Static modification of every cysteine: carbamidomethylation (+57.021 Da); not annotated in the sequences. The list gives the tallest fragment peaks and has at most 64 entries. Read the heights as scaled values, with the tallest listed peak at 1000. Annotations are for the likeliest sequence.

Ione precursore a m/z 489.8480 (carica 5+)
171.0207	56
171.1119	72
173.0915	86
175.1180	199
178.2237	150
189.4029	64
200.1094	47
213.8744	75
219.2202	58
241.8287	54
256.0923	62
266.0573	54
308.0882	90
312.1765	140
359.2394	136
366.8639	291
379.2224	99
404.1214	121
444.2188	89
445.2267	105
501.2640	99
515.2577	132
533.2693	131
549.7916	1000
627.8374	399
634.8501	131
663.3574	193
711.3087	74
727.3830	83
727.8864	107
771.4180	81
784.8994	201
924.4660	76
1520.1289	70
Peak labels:
* 173.0915 = b2
* 175.1180 = y1
* 312.1765 = y2
* 366.8639 = y8^3
* 404.1214 = int CDQ
* 444.2188 = b5-H2O
* 501.2640 = y7^2
* 515.2577 = b6-H2O
* 533.2693 = b6
* 549.7916 = y8^2
* 627.8374 = y10^2
* 663.3574 = y11^2
* 727.3830 = y12^2
* 727.8864 = y12^2 iso1
* 784.8994 = y13^2
Sequences that fit:
* TAAAFALACDQAGVPLQRYEHR, probability 0.90
Calculated monoisotopic mass: 2444.2019 Da
Precursor mass error: +0.7 ppm
Intensity explained: 68%
Protein match: Probable M18 family aminopeptidase 2 (apeB, I7FLC6)
Neutral mass: 2444.204 Da
Order not shown by the fragments: T1-A2, A3-A6, L7-C9, G13-V14, L16-E20

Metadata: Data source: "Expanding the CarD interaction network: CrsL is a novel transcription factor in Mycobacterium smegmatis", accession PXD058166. Material from Mycolicibacterium smegmatis was analysed. Recorded for this sample: material: cells; genotype: ApeB-FLAG; treatment: anhydrotetracycline induction; dose: 10 ng/mL anhydrotetracycline; time: exponential phase (6 h); medium: Middlebrook 7H9 with 0.2% glycerol and 0.05% Tween 80; extract: anti-FLAG immunoprecipitation eluate. Proteins were digested with trypsin. Spectra from Orbitrap Fusion Lumos, fragmentation method HCD.